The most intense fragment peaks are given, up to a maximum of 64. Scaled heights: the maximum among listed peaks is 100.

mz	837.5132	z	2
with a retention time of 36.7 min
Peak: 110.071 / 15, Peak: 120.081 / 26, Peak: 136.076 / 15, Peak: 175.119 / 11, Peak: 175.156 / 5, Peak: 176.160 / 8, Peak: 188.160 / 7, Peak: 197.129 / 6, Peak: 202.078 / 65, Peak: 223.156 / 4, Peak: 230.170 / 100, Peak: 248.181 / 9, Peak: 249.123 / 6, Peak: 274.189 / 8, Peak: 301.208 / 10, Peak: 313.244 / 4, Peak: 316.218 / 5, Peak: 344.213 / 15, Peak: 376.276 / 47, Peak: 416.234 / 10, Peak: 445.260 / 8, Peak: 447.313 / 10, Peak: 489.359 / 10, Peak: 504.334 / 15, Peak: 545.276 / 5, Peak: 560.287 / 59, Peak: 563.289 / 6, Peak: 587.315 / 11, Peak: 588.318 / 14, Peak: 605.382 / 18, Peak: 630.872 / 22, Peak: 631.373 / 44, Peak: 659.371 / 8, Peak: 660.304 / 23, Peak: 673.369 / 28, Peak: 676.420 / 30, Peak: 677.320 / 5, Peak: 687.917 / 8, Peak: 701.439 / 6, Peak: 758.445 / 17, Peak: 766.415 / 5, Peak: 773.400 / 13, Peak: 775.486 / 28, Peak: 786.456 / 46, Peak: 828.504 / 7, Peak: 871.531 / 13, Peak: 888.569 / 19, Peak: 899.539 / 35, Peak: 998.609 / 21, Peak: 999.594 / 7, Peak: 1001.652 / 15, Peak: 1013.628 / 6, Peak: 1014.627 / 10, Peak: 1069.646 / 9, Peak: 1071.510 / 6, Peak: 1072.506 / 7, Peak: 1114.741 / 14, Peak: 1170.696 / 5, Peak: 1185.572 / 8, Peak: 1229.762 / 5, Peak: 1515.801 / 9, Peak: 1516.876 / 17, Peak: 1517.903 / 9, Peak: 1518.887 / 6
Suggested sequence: [+229.1629]-NTDILIVATGAK[+229.1629], probability 99%
Mods: a TMT 6/10/11-plex tag on the N-terminus and a TMT 6/10/11-plex tag on K12
Monoisotopic mass: 1673.0129 Da
Intensity explained: 51%
Bonds covered: 11 of 11
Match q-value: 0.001
Source protein: Glutamyl-tRNA reductase (hemA, A0A0N0ZV39)
Residues: 249-260
Neutral mass: 1673.012 Da
Matched peaks: y1+ (376.276), y2+ (447.313), y3+ (504.334), y4+ (605.382), y5+ (676.420), y6+ (775.486), y7+ (888.569), y8+ (1001.652), y9+ (1114.741), y10+ (1229.762), b1+ (344.213), b2+ (445.260), b3+ (560.287), b4+ (673.369), b5+ (786.456), b6+ (899.539), b7+ (998.609), b8+ (1069.646), b9+ (1170.696), a1+ (316.218), prec-H2O++ (828.504), tag ion (230.170)

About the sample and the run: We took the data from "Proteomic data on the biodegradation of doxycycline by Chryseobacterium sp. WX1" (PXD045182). Sample source (organism): Chryseobacterium sp. P567. Experimental condition: strain: WX1; material: cells; time: 24 h; medium: doxycycline degradation medium. The digestion used trypsin. Spectra were recorded on Orbitrap Exploris 480 using HCD fragmentation.